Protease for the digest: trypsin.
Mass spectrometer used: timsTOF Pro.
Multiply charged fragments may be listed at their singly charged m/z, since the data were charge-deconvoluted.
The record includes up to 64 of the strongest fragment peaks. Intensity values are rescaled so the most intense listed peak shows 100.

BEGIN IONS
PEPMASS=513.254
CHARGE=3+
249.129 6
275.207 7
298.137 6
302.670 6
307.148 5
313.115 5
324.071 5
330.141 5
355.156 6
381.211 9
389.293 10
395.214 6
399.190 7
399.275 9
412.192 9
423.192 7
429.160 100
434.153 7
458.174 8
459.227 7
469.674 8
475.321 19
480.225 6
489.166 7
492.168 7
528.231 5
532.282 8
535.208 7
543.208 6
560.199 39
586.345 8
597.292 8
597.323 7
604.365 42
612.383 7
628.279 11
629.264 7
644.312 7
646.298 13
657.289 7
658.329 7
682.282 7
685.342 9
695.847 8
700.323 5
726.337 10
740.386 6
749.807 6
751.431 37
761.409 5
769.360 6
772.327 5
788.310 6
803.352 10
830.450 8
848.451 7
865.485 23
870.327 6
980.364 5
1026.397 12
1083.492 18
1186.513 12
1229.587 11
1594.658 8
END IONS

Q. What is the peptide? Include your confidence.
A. MPTDDINFESLKK, 0.99

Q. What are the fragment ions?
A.
ion	m/z
y2	275.207
y4	475.321
y5	604.365
y6	751.431
b5	560.199
y7-NH3	848.451
int(PTDD)	429.160